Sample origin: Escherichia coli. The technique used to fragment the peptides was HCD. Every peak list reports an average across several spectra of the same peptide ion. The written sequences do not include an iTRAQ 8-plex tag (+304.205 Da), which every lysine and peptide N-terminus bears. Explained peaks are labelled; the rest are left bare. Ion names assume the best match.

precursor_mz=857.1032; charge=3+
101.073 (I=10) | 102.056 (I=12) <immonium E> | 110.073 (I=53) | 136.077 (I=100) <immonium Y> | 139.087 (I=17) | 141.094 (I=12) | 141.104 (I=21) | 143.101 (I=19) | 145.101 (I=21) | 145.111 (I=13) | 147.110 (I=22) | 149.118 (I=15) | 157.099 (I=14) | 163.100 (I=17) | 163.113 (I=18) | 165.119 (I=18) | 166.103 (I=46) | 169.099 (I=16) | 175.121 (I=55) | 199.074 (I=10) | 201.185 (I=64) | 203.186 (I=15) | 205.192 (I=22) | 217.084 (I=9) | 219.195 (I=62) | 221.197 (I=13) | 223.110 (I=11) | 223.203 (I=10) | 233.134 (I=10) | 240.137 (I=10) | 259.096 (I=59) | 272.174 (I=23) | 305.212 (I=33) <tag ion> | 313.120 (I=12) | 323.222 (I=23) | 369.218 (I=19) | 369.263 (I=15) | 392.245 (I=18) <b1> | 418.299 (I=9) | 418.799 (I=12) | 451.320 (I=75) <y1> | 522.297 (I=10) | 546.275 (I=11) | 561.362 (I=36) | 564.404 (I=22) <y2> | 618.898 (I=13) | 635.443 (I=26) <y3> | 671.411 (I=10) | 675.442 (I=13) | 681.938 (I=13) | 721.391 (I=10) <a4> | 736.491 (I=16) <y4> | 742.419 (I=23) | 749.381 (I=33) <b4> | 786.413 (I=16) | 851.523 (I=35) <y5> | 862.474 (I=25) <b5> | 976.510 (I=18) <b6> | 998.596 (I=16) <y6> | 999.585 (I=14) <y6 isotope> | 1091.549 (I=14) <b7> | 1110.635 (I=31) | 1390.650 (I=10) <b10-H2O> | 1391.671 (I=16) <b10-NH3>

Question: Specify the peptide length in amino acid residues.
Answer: It has 17 residues.

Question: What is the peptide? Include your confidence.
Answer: SEPMLNDTESYFN[+0.9840]TAIK
Assignment confidence: confident

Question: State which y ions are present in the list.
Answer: y1, y2, y3, y4, y5 and y6.

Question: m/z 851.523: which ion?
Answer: m/z 851.523 is due to y5, that is, the last 5 residues (NTAIK), charge 1+.

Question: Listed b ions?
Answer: b1, b4, b5, b6 and b7.